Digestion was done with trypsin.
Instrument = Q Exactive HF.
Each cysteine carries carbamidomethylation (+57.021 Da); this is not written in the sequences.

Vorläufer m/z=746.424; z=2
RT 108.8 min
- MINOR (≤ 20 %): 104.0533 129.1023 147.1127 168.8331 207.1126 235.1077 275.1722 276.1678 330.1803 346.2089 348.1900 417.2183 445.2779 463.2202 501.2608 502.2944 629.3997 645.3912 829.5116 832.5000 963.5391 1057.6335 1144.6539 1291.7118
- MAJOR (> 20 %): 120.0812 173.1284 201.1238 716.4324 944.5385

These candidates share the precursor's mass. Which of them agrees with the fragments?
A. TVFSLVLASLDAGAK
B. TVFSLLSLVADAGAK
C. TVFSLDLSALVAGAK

Option C.

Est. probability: 99%
Marked peaks:
immonium F: 120.0812
y1-18: 129.1023
y1: 147.1127
a2: 173.1284
b2: 201.1238
int. FS-28: 207.1126
int. FS: 235.1077
y3: 275.1722
b3-18: 330.1803
y4: 346.2089
b3: 348.1900
b4-18: 417.2183
y5: 445.2779
int. FSLD: 463.2202
y7: 629.3997
y8: 716.4324
y9: 829.5116
y10: 944.5385
y11: 1057.6335
y12: 1144.6539
y13: 1291.7118